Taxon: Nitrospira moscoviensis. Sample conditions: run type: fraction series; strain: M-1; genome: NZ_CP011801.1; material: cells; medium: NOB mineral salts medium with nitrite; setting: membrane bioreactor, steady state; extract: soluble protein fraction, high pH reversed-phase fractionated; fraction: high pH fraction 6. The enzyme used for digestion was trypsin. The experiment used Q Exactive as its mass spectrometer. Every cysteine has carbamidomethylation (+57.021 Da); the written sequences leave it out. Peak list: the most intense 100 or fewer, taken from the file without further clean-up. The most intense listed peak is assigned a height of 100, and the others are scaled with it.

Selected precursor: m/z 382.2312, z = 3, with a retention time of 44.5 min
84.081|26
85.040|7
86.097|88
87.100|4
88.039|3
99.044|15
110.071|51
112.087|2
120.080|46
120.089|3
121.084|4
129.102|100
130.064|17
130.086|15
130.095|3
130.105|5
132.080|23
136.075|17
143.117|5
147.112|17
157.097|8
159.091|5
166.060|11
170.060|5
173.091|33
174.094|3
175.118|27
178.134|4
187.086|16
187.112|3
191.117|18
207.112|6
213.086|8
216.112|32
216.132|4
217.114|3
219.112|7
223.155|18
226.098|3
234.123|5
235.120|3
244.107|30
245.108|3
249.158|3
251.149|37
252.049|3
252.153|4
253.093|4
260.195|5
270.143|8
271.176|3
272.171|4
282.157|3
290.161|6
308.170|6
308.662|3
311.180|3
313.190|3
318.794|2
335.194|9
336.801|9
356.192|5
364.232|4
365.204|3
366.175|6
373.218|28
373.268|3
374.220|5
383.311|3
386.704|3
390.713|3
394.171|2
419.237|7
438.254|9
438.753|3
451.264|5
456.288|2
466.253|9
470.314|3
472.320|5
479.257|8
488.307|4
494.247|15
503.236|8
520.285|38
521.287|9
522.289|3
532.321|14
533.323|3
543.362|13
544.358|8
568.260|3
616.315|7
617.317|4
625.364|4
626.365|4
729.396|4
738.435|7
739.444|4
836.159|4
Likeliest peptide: GVIHLHDLLK
Probability: 0.99
Mass error: -4.1 ppm | Backbone bonds with an ion: 7 of 9 | Taxon: Nitrospira moscoviensis | Observed mass: 1143.672 Da | Residues whose order the peaks leave open: G1-V2, H4-L5
Peaks accounted for: 84.081 [imm. K-NH3] | 86.097 [imm. L/I] | 87.100 [imm. L/I 13C] | 88.039 [imm. D] | 110.071 [imm. H] | 129.102 [a2] | 130.086 [y1-NH3] | 147.112 [y1] | 157.097 [b2] | 260.195 [y2] | 313.190 [y5²⁺] | 364.232 [IHL internal] | 366.175 [LHD internal] | 386.704 [b7²⁺] | 438.254 [y7²⁺] | 438.753 [y7²⁺ 13C] | 479.257 [LHDL internal] | 488.307 [y4] | 503.236 [HLHD internal] | 625.364 [y5]